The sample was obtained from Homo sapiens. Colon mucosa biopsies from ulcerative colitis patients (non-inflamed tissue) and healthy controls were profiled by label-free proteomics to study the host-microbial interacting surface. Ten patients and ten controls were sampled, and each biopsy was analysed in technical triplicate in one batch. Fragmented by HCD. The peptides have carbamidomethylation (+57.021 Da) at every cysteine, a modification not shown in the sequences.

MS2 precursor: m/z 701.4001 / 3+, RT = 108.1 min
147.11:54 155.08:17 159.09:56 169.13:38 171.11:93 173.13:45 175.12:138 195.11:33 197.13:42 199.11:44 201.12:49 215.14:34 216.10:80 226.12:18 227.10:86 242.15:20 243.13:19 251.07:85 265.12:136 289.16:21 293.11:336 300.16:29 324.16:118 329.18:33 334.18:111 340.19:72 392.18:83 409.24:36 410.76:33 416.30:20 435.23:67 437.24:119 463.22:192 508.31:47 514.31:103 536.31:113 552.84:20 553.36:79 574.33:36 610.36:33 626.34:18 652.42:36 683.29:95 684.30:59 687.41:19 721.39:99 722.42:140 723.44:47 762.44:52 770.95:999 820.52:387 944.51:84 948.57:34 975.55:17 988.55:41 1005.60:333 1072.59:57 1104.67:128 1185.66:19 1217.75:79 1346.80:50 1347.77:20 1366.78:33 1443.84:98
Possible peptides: {"AVYEVPPELVGQPAVHLKR": "almost certain, 99%"}
Modifications: none; Chemical formula: C97H156N26O26; Explained intensity: 77%; Cleavages seen: 15 of 18; Source protein: Calpain-1 catalytic subunit (CAPN1, P07384); Protein positions: 444-462; Species: Homo sapiens
Fragment ions:
147.11 54 ?
155.08 17 ?
159.09 56 ?
169.13 38 int. VP-28
171.11 93 b2
173.13 45 ?
175.12 138 y1
195.11 33 int. PP
197.13 42 int. VP
199.11 44 int. PE-28
201.12 49 ?
215.14 34 int. EL-28
216.10 80 ?
226.12 18 int. QP
227.10 86 int. PE
242.15 20 ?
243.13 19 int. EL
251.07 85 ?
265.12 136 int. YE-28
289.16 21 ?
293.11 336 int. YE
300.16 29 ?
324.16 118 int. PPE
329.18 33 ?
334.18 111 b3
340.19 72 int. PEL
392.18 83 int. VYE
409.24 36 ?
410.76 33 y7^2+
416.30 20 y3
435.23 67 a4
437.24 119 int. PPEL
463.22 192 b4
508.31 47 ?
514.31 103 ?
536.31 113 int. PPELV
552.84 20 y10^2+
553.36 79 y4
574.33 36 ?
610.36 33 ?
626.34 18 ?
652.42 36 y5
683.29 95 ?
684.30 59 ?
687.41 19 ?
721.39 99 ?
722.42 140 y13^2+
723.44 47 ?
762.44 52 y14-17^2+
770.95 999 y14^2+
820.52 387 y7
944.51 84 ?
948.57 34 y8
975.55 17 ?
988.55 41 y9-17
1005.60 333 y9
1072.59 57 ?
1104.67 128 y10
1185.66 19 ?
1217.75 79 y11
1346.80 50 y12
1347.77 20 ?
1366.78 33 ?
1443.84 98 y13